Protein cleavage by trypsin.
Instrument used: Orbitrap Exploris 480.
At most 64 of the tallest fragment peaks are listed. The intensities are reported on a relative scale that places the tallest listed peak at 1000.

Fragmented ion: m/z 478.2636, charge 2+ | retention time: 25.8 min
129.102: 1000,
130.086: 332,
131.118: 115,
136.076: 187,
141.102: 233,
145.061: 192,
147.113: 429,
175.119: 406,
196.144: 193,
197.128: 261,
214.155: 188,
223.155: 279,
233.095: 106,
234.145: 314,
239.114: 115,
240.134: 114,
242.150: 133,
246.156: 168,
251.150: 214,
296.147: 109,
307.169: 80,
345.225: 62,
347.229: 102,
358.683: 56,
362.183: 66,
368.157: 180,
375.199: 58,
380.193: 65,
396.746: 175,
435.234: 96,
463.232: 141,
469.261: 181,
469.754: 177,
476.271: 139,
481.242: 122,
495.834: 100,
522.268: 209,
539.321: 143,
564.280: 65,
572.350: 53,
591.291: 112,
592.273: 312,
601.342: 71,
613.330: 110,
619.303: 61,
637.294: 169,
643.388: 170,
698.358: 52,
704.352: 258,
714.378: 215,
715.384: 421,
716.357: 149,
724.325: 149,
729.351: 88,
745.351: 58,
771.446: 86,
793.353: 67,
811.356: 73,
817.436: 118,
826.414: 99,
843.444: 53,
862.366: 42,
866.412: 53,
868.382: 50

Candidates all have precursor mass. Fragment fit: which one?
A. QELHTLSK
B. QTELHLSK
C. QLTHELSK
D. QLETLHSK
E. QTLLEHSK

QLTHELSK, candidate C.

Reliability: 99%
Peaks accounted for: [(147.11, "y1+"), (234.15, "y2+"), (347.23, "y3+"), (476.27, "y4+"), (613.33, "y5+"), (307.17, "y5++"), (714.38, "y6+"), (242.15, "b2+"), (129.10, "y1-H2O+"), (130.09, "y1-NH3+"), (463.23, "b4-NH3+"), (591.29, "b5-H2O+"), (592.27, "b5-NH3+"), (296.15, "b5-H2O++"), (214.16, "a2+"), (469.26, "p-H2O++"), (469.75, "p-NH3++"), (362.18, "internal HEL-H2O"), (368.16, "internal THE"), (380.19, "internal HEL"), (481.24, "internal LTHE")]
Another precursor seems to contribute: SGSSDFEAR/2 at m/z 478.21, with b2+ 145.06, y1+ 175.12, y2+ 246.16, y3+ 375.20, y4+ 522.27, y5+ 637.29, y6+ 724.33, y7+ 811.36, y8+ 868.38